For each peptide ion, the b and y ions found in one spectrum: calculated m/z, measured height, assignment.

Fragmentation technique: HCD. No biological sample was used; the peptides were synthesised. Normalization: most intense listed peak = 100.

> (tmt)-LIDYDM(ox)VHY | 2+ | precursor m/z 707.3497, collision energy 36
m/z = 319.140 height = 48 label = y2 / m/z = 343.254 height = 17 label = b1 / m/z = 418.208 height = 2 label = y3 / m/z = 456.338 height = 14 label = b2 / m/z = 571.365 height = 46 label = b3 / m/z = 734.429 height = 13 label = b4 / m/z = 849.456 height = 100 label = b5 / m/z = 996.491 height = 22 label = b6
m/z = 1095.559 height = 6 label = b7

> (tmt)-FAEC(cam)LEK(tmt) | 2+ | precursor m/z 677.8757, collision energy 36
m/z = 376.276 height = 99 label = y1 / m/z = 377.239 height = 100 label = b1 / m/z = 448.276 height = 58 label = b2 / m/z = 505.318 height = 55 label = y2 / m/z = 577.318 height = 78 label = b3 / m/z = 618.402 height = 38 label = y3 / m/z = 737.349 height = 62 label = b4 / m/z = 778.433 height = 68 label = y4
m/z = 850.433 height = 36 label = b5 / m/z = 907.476 height = 47 label = y5 / m/z = 978.513 height = 89 label = y6 / m/z = 979.476 height = 65 label = b6

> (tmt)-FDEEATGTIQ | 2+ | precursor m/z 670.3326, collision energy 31
m/z = 147.076 height = 100 label = y1 / m/z = 260.160 height = 35 label = y2 / m/z = 377.239 height = 3 label = b1 / m/z = 492.266 height = 12 label = b2 / m/z = 621.308 height = 9 label = b3 / m/z = 750.351 height = 31 label = b4 / m/z = 821.388 height = 47 label = b5 / m/z = 922.436 height = 23 label = b6
m/z = 979.457 height = 21 label = b7 / m/z = 1080.505 height = 48 label = b8 / m/z = 1193.589 height = 10 label = b9

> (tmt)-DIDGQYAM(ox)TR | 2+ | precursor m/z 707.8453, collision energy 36
m/z = 175.119 height = 36 label = y1 / m/z = 276.167 height = 14 label = y2 / m/z = 345.197 height = 52 label = b1 / m/z = 458.281 height = 17 label = b2 / m/z = 573.308 height = 86 label = b3 / m/z = 630.330 height = 22 label = b4 / m/z = 758.388 height = 100 label = b5 / m/z = 842.383 height = 14 label = y7
m/z = 921.452 height = 47 label = b6 / m/z = 957.409 height = 3 label = y8 / m/z = 992.489 height = 45 label = b7 / m/z = 1070.494 height = 5 label = y9 / m/z = 1139.524 height = 3 label = b8